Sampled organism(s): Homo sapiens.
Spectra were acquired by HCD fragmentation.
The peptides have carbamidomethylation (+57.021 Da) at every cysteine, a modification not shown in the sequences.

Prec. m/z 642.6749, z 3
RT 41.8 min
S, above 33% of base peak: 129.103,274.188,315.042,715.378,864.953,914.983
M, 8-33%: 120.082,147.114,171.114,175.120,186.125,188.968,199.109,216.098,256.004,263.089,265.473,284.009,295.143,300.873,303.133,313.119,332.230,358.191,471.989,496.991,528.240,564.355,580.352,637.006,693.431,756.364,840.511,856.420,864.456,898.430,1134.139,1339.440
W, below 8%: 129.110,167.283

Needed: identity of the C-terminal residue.
That is lysine (K).

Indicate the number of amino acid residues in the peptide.
17 residues in total.

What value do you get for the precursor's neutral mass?
Neutral mass = 3 × (m/z − 1.00728) = 1925.003 Da.

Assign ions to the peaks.
y1 +K (147.114), y3 +GK (332.230), y5 +TF (580.352), y6 +I (693.431), y7 +F (840.511), y15++ (864.456), y16++ +T (914.983), b2 +PT (199.109), b5 +NSQ (528.240), b7 +ID (756.364), y1-H2O (129.103), b3-H2O (295.143), a2 (171.114), prec-NH3+++ (637.006), TNS internal (303.133), F immonium (120.082)

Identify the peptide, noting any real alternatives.
PTNSQIDKSDFITFGKK
Reliability: near certain

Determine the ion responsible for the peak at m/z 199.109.
m/z 199.109 is labelled b2, which refers to the first 2 residues (PT), charge 1+.

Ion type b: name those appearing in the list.
b2, b5 and b7.

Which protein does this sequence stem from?
Protocadherin alpha-C1 (PCDHAC1, Q9H158), residues 916 to 932; number of other genes with the same peptide: 14.